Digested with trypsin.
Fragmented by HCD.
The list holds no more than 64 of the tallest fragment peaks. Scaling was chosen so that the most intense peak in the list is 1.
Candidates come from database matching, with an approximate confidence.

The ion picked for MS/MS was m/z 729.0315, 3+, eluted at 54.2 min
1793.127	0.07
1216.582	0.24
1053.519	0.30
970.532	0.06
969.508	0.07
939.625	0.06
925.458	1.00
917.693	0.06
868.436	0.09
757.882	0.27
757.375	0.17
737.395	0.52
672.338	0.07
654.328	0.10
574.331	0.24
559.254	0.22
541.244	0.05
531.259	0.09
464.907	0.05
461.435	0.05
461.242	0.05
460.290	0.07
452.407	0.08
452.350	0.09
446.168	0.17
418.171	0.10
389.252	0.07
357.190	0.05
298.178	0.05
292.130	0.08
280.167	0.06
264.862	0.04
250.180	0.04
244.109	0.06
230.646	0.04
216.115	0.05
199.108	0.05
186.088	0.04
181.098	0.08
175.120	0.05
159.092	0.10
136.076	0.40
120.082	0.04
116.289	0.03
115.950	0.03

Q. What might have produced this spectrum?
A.
1. SN[Deamidated]GWILPTVYQGMYNAITR: very strong, 99%

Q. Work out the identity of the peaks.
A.
  925.46 y_8
  737.40 y_6
  136.08 immonium Y
  1053.52 y_9
  757.88 y_13(2+) iso1
  1216.58 y_10
  574.33 y_5
  559.25 b_5
  757.38 y_13(2+)
  446.17 b_4
  418.17 a_4
  159.09 immonium W
  654.33 b_6-H2O
  868.44 y_7
  531.26 a_5
  181.10 internal-PT-H2O
  292.13 internal-YQ
  460.29 y_4
  969.51 b_9
  389.25 y_3
  672.34 b_6
  280.17 internal-PTV-H2O
  244.11 internal-GW
  461.24 internal-PTVY
  541.24 b_5-H2O
  175.12 y_1
  298.18 internal-PTV
  216.12 internal-GW-CO
  357.19 internal-GWI
  199.11 internal-PT
  186.09 internal-QG
  230.65 y_4(2+)